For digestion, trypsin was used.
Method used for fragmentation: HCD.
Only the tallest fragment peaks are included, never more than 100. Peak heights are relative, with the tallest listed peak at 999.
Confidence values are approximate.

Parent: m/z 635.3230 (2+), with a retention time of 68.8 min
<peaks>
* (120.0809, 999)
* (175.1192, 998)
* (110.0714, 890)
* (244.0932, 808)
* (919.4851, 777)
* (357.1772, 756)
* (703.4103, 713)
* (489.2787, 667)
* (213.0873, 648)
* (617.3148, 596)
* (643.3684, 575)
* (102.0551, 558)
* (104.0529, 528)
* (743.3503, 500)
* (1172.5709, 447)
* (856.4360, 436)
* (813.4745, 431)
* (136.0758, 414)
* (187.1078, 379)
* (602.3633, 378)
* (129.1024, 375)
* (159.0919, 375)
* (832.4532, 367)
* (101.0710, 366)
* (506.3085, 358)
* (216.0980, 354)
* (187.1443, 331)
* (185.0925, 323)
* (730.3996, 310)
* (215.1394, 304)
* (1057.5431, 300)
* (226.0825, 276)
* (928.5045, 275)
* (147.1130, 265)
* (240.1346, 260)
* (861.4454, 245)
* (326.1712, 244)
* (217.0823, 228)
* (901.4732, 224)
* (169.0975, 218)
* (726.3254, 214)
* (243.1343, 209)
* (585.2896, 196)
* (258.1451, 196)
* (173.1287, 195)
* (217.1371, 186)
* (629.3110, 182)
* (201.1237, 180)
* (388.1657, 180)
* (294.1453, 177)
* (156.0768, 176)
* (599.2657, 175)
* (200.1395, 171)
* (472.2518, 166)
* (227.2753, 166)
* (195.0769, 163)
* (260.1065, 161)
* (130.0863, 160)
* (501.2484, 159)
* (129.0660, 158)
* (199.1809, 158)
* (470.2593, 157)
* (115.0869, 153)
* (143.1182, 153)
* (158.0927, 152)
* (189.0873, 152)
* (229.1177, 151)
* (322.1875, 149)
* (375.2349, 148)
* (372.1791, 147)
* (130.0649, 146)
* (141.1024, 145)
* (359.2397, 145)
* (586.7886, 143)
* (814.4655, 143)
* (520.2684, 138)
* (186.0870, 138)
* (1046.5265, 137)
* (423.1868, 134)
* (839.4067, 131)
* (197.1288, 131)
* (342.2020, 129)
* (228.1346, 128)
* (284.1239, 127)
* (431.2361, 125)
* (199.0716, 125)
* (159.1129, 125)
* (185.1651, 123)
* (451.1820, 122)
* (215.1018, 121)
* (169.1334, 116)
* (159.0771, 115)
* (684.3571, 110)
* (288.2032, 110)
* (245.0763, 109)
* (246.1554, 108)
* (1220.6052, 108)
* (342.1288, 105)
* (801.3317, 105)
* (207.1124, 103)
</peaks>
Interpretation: PDEDGLHFLAR
Assignment confidence: 0.90
Modifications: none
Formula: C56H84N16O18
Monoisotopic mass: 1268.6149 Da
Precursor mass error: +13.0 ppm
Explained intensity: 31%
Backbone bonds with an ion: 9 of 10
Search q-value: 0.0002
Observed mass: 1268.631 Da
Termini: one end was not made by the enzyme
Peak identities:
* 102.0551 = E immonium
* 110.0714 = H immonium
* 120.0809 = F immonium
* 158.0927 = y1-NH3
* 175.1192 = y1
* 185.0925 = a2
* 195.0769 = b2-H2O
* 213.0873 = b2
* 246.1554 = y2
* 322.1875 = y5++
* 342.1288 = b3
* 359.2397 = y3
* 489.2787 = y4-NH3
* 506.3085 = y4
* 520.2684 = y9-H2O++
* 586.7886 = y10++
* 643.3684 = y5
* 813.4745 = y7
* 928.5045 = y8
* 1057.5431 = y9
* 1172.5709 = y10